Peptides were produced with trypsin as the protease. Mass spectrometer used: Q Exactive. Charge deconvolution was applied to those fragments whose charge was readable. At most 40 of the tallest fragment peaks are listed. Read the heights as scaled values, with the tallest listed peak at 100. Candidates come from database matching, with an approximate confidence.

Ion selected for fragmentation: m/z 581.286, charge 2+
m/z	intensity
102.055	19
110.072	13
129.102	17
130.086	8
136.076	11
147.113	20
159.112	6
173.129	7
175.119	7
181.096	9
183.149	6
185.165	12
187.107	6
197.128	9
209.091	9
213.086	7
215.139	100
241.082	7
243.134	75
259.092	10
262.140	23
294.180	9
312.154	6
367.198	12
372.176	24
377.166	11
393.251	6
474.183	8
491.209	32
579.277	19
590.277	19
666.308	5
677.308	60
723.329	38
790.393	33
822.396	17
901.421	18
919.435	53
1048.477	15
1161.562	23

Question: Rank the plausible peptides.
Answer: LEELSVNDDK (confidence 0.99)

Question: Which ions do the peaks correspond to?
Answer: y1 +K at 147.113, y2 +D at 262.140, y3 +D at 377.166, y4 +N at 491.209, y5 +V at 590.277, y6 +S at 677.308, y7 +L at 790.393, y8 +E at 919.435, y9 +E at 1048.477, b2 +LE at 243.134, b3 +E at 372.176, y1-H2O at 129.102, y1-NH3 at 130.086, y4-NH3 at 474.183, y8-H2O at 901.421, a2 at 215.139, precursor at 1161.562, internal-SV-CO at 159.112, internal-SV at 187.107, internal-EE-H2O at 241.082, internal-EE at 259.092, Imm-E at 102.055

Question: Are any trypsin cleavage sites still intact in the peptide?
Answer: Missed cleavages: none.

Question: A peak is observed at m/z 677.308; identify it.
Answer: The signal at m/z 677.308 corresponds to y6, namely the last 6 residues (SVNDDK), charge 1+.